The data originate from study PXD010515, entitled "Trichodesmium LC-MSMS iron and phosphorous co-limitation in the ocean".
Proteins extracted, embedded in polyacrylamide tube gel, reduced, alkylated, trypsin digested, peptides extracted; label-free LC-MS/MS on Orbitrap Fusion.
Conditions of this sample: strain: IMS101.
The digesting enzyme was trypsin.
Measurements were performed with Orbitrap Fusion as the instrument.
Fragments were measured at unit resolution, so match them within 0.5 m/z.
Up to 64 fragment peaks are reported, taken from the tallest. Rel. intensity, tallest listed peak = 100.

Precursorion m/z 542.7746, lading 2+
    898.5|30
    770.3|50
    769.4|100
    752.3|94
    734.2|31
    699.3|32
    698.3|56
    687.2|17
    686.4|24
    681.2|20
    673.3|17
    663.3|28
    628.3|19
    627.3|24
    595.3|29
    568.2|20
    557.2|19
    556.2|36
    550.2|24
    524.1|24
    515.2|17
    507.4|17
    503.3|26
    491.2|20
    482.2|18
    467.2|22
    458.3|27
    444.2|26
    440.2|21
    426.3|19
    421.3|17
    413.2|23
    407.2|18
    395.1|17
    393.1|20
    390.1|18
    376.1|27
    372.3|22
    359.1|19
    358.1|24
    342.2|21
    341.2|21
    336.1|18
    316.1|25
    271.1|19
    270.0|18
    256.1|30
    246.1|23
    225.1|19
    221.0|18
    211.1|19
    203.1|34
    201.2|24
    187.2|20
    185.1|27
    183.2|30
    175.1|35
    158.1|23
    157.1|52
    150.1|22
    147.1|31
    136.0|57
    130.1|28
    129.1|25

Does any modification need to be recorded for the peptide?
None to report.

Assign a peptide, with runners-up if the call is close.
  SDLAAAYFAR (confidence 99%)

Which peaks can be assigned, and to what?
136.0 (immonium Y); 157.1 (y1-H2O+); 175.1 (y1+ or a2+); 203.1 (b2+); 246.1 (y2+); 316.1 (b3+); 393.1 (y3+); 440.2 (b5-H2O+); 458.3 (b5+); 556.2 (y4+); 627.3 (y5+); 698.3 (y6+); 699.3 (y6+ M+1); 769.4 (y7+); 770.3 (y7+ M+1)